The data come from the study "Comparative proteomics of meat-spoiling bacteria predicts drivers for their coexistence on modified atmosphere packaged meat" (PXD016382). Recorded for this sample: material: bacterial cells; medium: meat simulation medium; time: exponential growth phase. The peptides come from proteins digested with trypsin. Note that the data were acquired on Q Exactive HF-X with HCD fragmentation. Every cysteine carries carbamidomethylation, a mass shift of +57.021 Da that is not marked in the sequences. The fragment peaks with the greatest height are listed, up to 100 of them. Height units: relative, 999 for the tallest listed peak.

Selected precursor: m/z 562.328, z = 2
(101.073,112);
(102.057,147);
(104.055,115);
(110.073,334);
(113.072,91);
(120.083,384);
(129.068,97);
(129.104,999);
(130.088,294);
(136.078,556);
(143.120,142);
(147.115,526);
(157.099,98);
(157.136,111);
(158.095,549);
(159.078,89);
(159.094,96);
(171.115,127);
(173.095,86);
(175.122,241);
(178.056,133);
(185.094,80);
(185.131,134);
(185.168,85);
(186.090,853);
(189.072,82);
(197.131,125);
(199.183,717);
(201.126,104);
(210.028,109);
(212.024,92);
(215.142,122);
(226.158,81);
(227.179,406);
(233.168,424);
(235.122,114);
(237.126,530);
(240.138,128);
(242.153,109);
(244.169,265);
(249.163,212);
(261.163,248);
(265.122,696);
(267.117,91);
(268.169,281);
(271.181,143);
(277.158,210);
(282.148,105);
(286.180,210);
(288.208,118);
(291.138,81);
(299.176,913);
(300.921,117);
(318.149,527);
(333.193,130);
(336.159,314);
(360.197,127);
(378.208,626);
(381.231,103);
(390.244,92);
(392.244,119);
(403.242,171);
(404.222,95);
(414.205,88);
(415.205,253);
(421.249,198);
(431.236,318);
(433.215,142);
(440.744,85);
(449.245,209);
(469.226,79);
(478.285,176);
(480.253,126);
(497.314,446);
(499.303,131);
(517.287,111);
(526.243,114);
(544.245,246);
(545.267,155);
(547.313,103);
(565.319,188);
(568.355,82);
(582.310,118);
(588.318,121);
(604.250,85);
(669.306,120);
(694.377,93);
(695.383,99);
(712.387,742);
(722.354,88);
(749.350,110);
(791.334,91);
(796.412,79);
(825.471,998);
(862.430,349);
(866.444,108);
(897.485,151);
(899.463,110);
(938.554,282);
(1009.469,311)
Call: NAIIFSPHPK
Conf.: highly likely
Other contenders: n/a
Mods: none; Calculated mass: 1122.6186 Da; Matched intensity: 36%; Cleavages seen: 8 of 9; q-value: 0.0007; Neutral mass: 1122.641 Da
Interpreted peaks: imm H 110.073 | imm F 120.083 | y1-H2O 129.104 | y1-NH3 130.088 | y1 147.115 | a2 158.095 | b2 186.090 | y2-H2O 226.158 | y2 244.169 | a3 271.181 | b3-NH3 282.148 | b3 299.176 | y3 381.231 | b8²⁺ 440.744 | int. FSPH 469.226 | y4 478.285 | y5 565.319 | y6-H2O 694.377 | y6 712.387 | y7 825.471 | y8 938.554